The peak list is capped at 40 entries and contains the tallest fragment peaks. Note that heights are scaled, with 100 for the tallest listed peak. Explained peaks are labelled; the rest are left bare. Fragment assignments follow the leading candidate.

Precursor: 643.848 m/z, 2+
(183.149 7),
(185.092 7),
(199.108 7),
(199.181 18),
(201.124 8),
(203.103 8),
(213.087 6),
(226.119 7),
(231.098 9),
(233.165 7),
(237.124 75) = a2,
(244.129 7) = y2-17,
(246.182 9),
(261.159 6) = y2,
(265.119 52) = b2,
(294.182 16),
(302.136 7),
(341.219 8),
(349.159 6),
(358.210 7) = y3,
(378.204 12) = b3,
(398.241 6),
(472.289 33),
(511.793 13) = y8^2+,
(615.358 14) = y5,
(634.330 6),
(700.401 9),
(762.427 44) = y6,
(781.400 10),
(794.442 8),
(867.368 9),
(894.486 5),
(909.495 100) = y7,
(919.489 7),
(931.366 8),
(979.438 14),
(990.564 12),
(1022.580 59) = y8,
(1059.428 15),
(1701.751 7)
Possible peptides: {"TYIFFTRPNK": "confident"}
Elemental formula: C62H91N15O15; Matched intensity: 58%; Bond coverage: 6 of 9; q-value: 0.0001; Source protein: Protein transport protein GOT1 (GOT1, Q03554); Location: 54-63; Species: Saccharomyces cerevisiae; Measured neutral mass: 1285.681 Da; Order not fixed by the main ion series: T1-Y2, T6-R7, N9-K10

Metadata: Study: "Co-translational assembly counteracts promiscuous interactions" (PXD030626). Sample source (organism): Saccharomyces cerevisiae. Proteolysis: trypsin. The data come from Orbitrap Fusion Lumos. Fragments with a clear isotope pattern were recalculated as singly charged ions.